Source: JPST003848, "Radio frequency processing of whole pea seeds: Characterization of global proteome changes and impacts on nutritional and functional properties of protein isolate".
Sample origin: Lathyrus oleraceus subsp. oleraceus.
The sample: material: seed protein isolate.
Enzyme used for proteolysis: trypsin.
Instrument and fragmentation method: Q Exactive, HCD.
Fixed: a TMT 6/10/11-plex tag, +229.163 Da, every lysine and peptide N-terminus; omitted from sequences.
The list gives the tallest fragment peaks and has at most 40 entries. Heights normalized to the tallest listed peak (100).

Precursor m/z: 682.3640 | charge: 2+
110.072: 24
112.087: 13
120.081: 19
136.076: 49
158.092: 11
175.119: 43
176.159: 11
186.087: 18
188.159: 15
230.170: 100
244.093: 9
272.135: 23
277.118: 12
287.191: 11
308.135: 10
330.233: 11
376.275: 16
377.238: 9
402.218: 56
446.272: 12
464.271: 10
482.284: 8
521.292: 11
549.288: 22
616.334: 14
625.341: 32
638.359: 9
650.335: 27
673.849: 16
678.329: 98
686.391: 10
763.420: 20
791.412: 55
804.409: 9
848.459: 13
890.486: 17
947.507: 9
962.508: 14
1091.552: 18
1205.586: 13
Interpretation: GDFELVGQRN
Confidence: high
Also possible: none
Modifications: only the fixed ones
Calculated monoisotopic mass: 1362.7095 Da
Mass error: +2.9 ppm
Intensity explained: 64%
Bonds covered: 8 of 9
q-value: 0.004
Precursor neutral mass: 1362.713 Da
Fragment annotation: tag ion 230.170; b4 678.329; b2 402.218; b5 791.412; a4 650.335; y2-NH3 272.135; b3 549.288; a5 763.420; imm. F 120.081; int GQ 186.087; b6 890.486; precursor-NH3++ 673.849; b9++ 616.334; y8 962.508; imm. R-NH3 112.087; int FE 277.118; b1 287.191; int GQ-CO 158.092; a3 521.292; y6 686.391; b7 947.507